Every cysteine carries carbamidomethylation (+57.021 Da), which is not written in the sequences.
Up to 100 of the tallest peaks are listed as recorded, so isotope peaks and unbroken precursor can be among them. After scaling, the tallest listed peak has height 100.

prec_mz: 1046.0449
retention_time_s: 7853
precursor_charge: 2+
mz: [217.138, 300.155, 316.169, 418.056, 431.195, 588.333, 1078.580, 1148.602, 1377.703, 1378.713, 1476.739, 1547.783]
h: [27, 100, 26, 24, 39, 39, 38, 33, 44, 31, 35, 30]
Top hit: MLADLAVNDAAAFTVLADAAK, 0.90
PTMs: none
Calculated monoisotopic mass: 2090.0718 Da
Intensity explained: 66%
Bond coverage: 4 of 20
Source protein: Large ribosomal subunit protein bL20 (rplT, Q8DV20)
Location: 94-114
Organism: Streptococcus mutans
Precursor neutral mass: 2090.075 Da
What each peak is: 217.138 a2, 300.155 internal-LAD, 316.169 b3, 431.195 b4, 588.333 y6, 1377.703 y14, 1378.713 y14 isotope

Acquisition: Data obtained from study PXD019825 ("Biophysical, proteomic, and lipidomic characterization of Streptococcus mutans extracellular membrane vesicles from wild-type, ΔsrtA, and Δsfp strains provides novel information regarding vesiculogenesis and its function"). This one is from Streptococcus mutans serotype C. Recorded for this sample: material: cytoplasmic membrane; medium: Terleckyj defined medium; genotype: sfp deletion. The proteins had been digested by trypsin. Spectra were acquired on Q Exactive HF.